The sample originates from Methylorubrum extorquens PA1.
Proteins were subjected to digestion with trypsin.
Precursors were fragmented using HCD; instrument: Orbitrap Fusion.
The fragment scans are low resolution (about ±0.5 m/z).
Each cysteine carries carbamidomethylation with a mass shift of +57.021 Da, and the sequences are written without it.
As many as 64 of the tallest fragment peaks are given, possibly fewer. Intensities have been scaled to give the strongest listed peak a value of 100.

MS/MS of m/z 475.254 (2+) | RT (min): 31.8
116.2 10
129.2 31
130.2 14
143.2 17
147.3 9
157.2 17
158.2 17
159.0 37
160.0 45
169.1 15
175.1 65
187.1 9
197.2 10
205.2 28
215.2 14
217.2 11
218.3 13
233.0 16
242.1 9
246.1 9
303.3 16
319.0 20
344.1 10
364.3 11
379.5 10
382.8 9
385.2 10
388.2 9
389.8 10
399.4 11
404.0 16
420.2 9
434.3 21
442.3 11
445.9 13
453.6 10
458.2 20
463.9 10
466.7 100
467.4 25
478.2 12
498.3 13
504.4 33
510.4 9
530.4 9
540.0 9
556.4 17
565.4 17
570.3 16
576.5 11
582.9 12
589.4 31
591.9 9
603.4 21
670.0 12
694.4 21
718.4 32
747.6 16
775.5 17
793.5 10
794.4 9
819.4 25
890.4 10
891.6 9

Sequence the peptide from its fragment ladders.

Precursor m/z 475.254, charge 2+, neutral mass 948.493 Da.

y series, reading in from the C-terminus, initial value water plus a proton (19.018):
y1 175.1: +156.1 = R
y 565.4: +390.3 = an open gap
y 694.4: +129.0 = E
y 793.5: +99.1 = V
From the final y ion to the whole peptide (MH+): 156.0 = R

The b series goes from the N-terminus, and its starting value is a proton (1.007):
b 385.2: +384.2 = an open gap
b 442.3: +57.1 = G
b 589.4: +147.1 = F
b 775.5: +186.1 = W
Delta (MH+ - H2O - last b): 156.0 = R

Record: peptide RVEGFWR, matched; mass 948.493 Da, calculated.

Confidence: 99%
Assigned peaks: 175.1 y1 | 565.4 y4 | 694.4 y5 | 793.5 y6 | 385.2 b3 | 442.3 b4 | 589.4 b5 | 775.5 b6 | 157.2 y1-18 | 129.2 a1 | 466.7 precursor-18^2 | 159.0 imm(W)